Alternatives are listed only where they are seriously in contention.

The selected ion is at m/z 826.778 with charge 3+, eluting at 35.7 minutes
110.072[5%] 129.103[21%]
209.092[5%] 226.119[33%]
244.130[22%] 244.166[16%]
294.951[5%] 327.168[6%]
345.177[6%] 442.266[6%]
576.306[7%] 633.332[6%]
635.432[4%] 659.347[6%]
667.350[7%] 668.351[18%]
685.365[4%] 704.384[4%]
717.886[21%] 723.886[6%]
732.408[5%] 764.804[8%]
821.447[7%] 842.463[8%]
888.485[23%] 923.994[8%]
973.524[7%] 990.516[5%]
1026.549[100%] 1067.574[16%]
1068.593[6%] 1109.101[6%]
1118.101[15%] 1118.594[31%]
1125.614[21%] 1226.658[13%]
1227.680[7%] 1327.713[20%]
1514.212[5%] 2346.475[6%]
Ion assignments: [(244.166, "y2 +PK"), (442.266, "y4 +PT"), (842.463, "y8"), (1026.549, "y10 +PS"), (1125.614, "y11 +V"), (1226.658, "y12 +T"), (1327.713, "y13 +T"), (888.485, "y17(2+)"), (923.994, "y18(2+) +A"), (973.524, "y19(2+) +V"), (244.130, "b2 +DK"), (345.177, "b3 +T"), (576.306, "b11(2+)"), (129.103, "y1-H2O"), (723.886, "y14-H2O(2+)"), (1109.101, "y22-H2O(2+)"), (226.119, "b2-H2O"), (327.168, "b3-H2O"), (668.351, "b13-H2O(2+)"), (717.886, "b14-H2O(2+)"), (110.072, "Imm-H")]
Likeliest peptide: DKTSTVAPTIHTTVPSPTTTPTPK
Confidence: 99%
Mods: none | Elemental formula: C108H180N28O38 | Calculated monoisotopic mass: 2477.3013 Da | Intensity explained: 71% | Bonds covered: 12 of 23 | Source protein: Lysosome-associated membrane glycoprotein 2 (LAMP2, P13473) | Residues: 192-215 | Species: Homo sapiens | Precursor neutral mass: 2477.312 Da | Stretches of unproven order: D1-K2, S4-T5, P8-H11, P15-S16, P17-T20, P21-T22, P23-K24

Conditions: The sample was sourced from Homo sapiens. Proteolysis was carried out with trypsin. For these spectra the fragmentation method was HCD.